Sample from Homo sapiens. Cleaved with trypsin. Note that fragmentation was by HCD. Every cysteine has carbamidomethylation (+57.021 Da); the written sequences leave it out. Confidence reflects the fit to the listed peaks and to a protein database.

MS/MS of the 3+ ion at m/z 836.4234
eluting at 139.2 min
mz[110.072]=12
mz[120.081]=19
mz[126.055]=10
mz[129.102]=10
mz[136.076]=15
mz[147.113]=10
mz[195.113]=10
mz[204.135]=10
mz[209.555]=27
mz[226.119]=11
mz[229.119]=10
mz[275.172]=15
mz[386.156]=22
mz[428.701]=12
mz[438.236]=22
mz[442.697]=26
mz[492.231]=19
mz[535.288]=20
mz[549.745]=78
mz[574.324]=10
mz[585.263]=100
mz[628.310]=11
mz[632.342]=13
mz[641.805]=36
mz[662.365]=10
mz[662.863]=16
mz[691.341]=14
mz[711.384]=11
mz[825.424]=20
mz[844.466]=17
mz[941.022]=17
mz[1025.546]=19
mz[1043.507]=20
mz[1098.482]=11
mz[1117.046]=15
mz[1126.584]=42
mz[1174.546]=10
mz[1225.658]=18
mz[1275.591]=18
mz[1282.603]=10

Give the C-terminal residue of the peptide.
The residue is lysine (K).

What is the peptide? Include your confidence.
#1 MRECHGLVDALVTSINHALDAGK: 99%

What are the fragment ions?
585.26 b(10)^2
549.75 b(9)^2
1126.58 y(11)
641.81 b(11)^2
442.70 b(7)^2
386.16 b(6)^2
825.42 y(8)
1025.55 y(10)
492.23 b(8)^2
1225.66 y(12)
1117.05 b(20)^2
275.17 y(3)
691.34 b(12)^2
110.07 immonium H
711.38 y(7)
1098.48 b(9)
1282.60 b(11)
147.11 y(1)
129.10 y(1)-H2O
204.14 y(2)
229.12 int(LD)
574.32 y(6)